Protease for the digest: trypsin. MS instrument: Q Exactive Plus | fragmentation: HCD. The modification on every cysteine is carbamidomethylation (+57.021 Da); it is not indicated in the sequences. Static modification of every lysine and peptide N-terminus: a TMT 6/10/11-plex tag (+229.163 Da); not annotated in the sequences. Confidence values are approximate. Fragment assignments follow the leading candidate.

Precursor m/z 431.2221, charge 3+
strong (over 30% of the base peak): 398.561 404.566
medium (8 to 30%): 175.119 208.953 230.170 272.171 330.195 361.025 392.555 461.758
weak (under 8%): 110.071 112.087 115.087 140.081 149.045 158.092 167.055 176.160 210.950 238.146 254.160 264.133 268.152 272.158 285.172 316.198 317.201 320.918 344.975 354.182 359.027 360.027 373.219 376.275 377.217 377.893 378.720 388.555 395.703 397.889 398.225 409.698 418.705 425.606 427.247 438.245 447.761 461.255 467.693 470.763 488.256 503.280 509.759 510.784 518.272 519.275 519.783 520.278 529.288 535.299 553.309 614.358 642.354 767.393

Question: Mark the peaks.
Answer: 175.119 (y1 +R), 272.171 (y2 +P), 317.201 (b1 +S), 503.280 (b2 +W), 330.195 (b3++ +R), 378.720 (b4++ +P), 427.247 (b5++ +P), 158.092 (y1-NH3), 254.160 (y2-H2O), 438.245 (y4-H3PO4), 535.299 (y5-H3PO4), 268.152 (y5-H3PO4++), 642.354 (b3-NH3), 461.758 (b6-H3PO4++), 398.561 (precursor-H3PO4+++), 112.087 (R-NH3 immonium), 230.170 (cleaved tag)

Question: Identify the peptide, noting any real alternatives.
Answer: SWRPPS(ph)PR
Reliability: 0.99

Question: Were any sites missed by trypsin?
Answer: No missed cleavages.

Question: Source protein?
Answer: RNA helicase (ddx43, B8A609), residues 30 to 37.

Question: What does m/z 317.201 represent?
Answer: m/z 317.201 is assigned as b1, that is, the first residue (S), charge 1+.

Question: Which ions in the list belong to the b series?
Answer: b1, b2, b3, b4 and b5.